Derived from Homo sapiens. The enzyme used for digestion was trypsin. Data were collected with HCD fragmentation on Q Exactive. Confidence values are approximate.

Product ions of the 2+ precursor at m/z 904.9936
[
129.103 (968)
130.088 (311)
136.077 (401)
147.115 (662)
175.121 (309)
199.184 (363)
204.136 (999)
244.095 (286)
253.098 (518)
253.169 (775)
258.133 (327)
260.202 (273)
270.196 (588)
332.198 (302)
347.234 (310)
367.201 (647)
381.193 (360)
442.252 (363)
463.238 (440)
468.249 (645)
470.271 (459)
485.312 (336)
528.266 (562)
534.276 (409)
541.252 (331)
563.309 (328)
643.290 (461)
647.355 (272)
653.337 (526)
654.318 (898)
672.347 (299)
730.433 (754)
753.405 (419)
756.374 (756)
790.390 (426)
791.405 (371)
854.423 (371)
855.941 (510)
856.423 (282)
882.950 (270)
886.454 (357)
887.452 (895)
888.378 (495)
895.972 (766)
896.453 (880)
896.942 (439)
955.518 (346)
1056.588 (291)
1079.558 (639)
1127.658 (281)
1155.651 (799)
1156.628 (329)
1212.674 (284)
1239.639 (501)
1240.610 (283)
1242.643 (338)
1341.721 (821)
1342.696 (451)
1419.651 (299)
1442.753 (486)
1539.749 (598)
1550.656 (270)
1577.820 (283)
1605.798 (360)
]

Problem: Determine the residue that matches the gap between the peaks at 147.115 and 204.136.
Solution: The gap comes to 57.021. The residue that fits is glycine (G), residue mass 57.021.

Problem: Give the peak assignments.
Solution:
y1 +K: 147.115
y2 +G: 204.136
y3 +Y: 367.201
y4 +T: 468.249
y6 +GE: 654.318
y8 +TV: 854.423
y10 +PQ: 1079.558
y14: 1539.749
b2 +LR: 270.196
b6: 730.433
b8 +PQ: 955.518
b9 +T: 1056.588
b10 +V: 1155.651
b11 +G: 1212.674
b12 +E: 1341.721
b13 +T: 1442.753
b14 +Y: 1605.798
y1-H2O: 129.103
y1-NH3: 130.088
b2-NH3: 253.169
a10: 1127.658
p-H2O^2: 895.972
p-NH3^2: 896.453
imm Y: 136.077

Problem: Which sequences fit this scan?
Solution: LRPLSYPQTVGETYGK, 0.99

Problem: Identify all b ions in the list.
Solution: b2, b6, b8, b9, b10, b11, b12, b13 and b14.